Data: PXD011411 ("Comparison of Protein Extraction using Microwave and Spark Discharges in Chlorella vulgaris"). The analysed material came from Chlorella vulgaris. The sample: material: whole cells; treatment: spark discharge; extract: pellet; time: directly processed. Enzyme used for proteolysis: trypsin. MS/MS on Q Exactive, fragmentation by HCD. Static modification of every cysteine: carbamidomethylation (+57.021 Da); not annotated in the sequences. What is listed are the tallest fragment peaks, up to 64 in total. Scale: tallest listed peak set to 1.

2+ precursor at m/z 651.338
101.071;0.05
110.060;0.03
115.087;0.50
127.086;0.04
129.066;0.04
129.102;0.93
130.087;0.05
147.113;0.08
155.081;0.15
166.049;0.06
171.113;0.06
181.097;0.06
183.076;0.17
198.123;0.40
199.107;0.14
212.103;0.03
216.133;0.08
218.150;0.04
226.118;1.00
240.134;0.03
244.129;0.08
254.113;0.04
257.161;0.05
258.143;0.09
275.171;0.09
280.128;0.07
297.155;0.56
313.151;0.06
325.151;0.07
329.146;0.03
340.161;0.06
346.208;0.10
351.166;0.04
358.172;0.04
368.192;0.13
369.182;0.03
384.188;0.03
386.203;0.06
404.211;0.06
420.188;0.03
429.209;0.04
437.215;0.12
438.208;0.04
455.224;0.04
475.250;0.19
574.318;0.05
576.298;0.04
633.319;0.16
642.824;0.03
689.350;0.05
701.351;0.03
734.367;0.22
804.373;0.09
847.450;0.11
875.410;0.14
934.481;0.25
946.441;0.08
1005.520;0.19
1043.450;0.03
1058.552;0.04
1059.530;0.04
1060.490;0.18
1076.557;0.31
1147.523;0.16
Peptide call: (+26)-AQAASLTGTAEQK (probable)
Modified residues: an acetaldehyde adduct on the N-terminus; Calculated monoisotopic mass: 1300.6623 Da; Matched intensity: 66%; Backbone bonds with an ion: 11 of 12; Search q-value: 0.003; Observed mass: 1300.661 Da
Peak annotations:
147.113: y1
275.171: y2
404.211: y3
475.250: y4
576.298: y5
633.319: y6
734.367: y7
847.450: y8
934.481: y9
1005.520: y10
1076.557: y11
226.118: b2
297.155: b3
368.192: b4
455.224: b5
129.102: y1-H2O
130.087: y1-NH3
257.161: y2-H2O
258.143: y2-NH3
386.203: y3-H2O
1058.552: y11-H2O
1059.530: y11-NH3
280.128: b3-NH3
351.166: b4-NH3
437.215: b5-H2O
198.123: a2
642.824: precursor-NH3^2
329.146: int. AEQ
358.172: int. QAAS
101.071: immonium Q